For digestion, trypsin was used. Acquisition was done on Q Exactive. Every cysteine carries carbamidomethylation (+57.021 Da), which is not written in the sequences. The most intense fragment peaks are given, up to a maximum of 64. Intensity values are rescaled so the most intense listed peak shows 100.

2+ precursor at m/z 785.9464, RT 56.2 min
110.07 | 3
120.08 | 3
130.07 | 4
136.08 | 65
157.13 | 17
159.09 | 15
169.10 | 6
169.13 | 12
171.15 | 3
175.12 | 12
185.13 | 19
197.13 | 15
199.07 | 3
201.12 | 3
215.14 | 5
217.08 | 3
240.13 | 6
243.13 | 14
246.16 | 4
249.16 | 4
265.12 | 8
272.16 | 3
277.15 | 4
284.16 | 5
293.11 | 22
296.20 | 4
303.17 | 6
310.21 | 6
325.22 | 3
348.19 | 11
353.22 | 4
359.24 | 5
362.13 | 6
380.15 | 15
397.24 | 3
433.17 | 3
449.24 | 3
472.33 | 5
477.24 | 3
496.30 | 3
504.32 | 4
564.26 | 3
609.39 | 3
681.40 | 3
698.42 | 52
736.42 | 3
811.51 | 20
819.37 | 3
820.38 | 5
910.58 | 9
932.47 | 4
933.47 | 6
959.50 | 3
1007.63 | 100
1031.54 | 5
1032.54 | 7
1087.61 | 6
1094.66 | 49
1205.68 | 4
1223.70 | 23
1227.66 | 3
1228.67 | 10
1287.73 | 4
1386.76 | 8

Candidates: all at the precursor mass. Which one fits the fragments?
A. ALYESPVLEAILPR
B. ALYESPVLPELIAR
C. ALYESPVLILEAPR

B, that is, ALYESPVLPELIAR. Matched b and y ions stand at 13 for A, 16 for B and 14 for C.

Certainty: 99%
Interpreted peaks: 175.12 (y1+), 246.16 (y2+), 359.24 (y3+), 472.33 (y4+), 698.42 (y6+), 811.51 (y7+), 910.58 (y8+), 1007.63 (y9+), 504.32 (y9++), 1094.66 (y10+), 1223.70 (y11+), 1386.76 (y12+), 185.13 (b2+), 348.19 (b3+), 477.24 (b4+), 564.26 (b5+), 681.40 (y6-NH3+), 1205.68 (y11-H2O+), 157.13 (a2+), 449.24 (a4+), 169.13 (internal PV-CO), 197.13 (internal PV), 199.07 (internal ES-H2O), 215.14 (internal EL-CO), 217.08 (internal ES), 243.13 (internal EL), 249.16 (internal LY-CO), 265.12 (internal YE-CO), 277.15 (internal LY), 284.16 (internal SPV), 293.11 (internal YE), 310.21 (internal PVL), 362.13 (internal YES-H2O), 380.15 (internal YES), 397.24 (internal SPVL), 136.08 (imm Y)